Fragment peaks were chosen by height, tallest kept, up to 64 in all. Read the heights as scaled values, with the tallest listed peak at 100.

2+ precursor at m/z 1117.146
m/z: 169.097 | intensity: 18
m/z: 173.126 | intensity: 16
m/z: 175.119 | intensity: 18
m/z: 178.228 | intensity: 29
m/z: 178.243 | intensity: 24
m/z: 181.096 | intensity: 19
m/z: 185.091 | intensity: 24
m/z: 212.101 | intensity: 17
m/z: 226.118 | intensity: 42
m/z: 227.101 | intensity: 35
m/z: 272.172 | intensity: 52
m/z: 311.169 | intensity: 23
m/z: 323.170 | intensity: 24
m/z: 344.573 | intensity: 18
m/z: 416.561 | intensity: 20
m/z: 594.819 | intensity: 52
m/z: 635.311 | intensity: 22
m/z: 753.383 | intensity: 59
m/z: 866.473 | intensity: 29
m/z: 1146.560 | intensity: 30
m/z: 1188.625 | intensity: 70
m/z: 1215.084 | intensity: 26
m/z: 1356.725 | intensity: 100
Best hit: GPAAAKAASPPSRPPVRPPRPR
Match confidence: uncertain
Observed mass: 2232.277 Da
What each peak is:
  175.12 y1
  272.17 y2
  226.12 b3
  1356.73 b15
  311.17 int PAAA

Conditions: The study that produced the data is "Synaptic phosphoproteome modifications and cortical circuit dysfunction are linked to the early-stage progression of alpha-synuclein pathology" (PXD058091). The sample analysed here came from Mus musculus. Recorded for this sample: strain: C57; material: sensorimotor cortex homogenate; treatment: alpha-synuclein preformed fibrils; time: 3 months post-injection; extract: phosphopeptide enrichment (PolyMAC). Peptides were produced with trypsin as the protease. The measurements used Orbitrap Fusion Lumos as the mass spectrometer and HCD for fragmentation.